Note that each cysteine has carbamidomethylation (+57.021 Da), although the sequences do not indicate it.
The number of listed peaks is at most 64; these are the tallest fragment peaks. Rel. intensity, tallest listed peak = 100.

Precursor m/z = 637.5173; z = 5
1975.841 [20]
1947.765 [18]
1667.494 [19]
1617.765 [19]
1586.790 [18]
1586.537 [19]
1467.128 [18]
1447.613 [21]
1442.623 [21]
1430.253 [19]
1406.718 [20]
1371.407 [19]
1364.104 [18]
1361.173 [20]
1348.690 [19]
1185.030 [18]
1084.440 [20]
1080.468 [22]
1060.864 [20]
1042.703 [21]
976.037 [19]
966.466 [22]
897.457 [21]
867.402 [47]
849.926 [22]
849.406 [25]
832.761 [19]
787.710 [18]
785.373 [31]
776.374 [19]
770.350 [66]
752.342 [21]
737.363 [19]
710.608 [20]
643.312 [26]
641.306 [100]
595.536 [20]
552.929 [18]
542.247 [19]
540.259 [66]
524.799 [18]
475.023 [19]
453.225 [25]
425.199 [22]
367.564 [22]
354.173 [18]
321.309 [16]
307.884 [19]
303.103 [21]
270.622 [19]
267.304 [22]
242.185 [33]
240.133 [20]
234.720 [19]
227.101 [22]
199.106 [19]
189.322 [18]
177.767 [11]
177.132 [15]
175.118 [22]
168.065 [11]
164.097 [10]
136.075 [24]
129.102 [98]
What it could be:
#1 LKSDTNDENRPVAEKLYTELPETSFMR, 90%
Modifications: none; Calculated monoisotopic mass: 3182.5554 Da; Explained intensity: 32%; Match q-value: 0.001; Order not fixed by the main ion series: L1-K2, S3-E14, K15-L20, F25-M26
Assignments:
1975.841 [20] "?"
1947.765 [18] "?"
1667.494 [19] "?"
1617.765 [19] "?"
1586.790 [18] "?"
1586.537 [19] "?"
1467.128 [18] "?"
1447.613 [21] "?"
1442.623 [21] "?"
1430.253 [19] "?"
1406.718 [20] "?"
1371.407 [19] "?"
1364.104 [18] "?"
1361.173 [20] "?"
1348.690 [19] "?"
1185.030 [18] "?"
1084.440 [20] "?"
1080.468 [22] "?"
1060.864 [20] "?"
1042.703 [21] "?"
976.037 [19] "?"
966.466 [22] "?"
897.457 [21] "b16-NH3 2+"
867.402 [47] "y7"
849.926 [22] "?"
849.406 [25] "?"
832.761 [19] "?"
787.710 [18] "?"
785.373 [31] "b14 2+"
776.374 [19] "b14-H2O 2+"
770.350 [66] "y6"
752.342 [21] "y6-H2O"
737.363 [19] "?"
710.608 [20] "?"
643.312 [26] "?"
641.306 [100] "y5"
595.536 [20] "?"
552.929 [18] "?"
542.247 [19] "?"
540.259 [66] "y4"
524.799 [18] "?"
475.023 [19] "?"
453.225 [25] "y3"
425.199 [22] "y7-H2O 2+"
367.564 [22] "?"
354.173 [18] "?"
321.309 [16] "?"
307.884 [19] "?"
303.103 [21] "?"
270.622 [19] "?"
267.304 [22] "?"
242.185 [33] "b2"
240.133 [20] "?"
234.720 [19] "?"
227.101 [22] "?"
199.106 [19] "?"
189.322 [18] "?"
177.767 [11] "?"
177.132 [15] "?"
175.118 [22] "y1"
168.065 [11] "?"
164.097 [10] "?"
136.075 [24] "immonium Y"
129.102 [98] "?"

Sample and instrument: Protease: trypsin. Instrument | Orbitrap Fusion.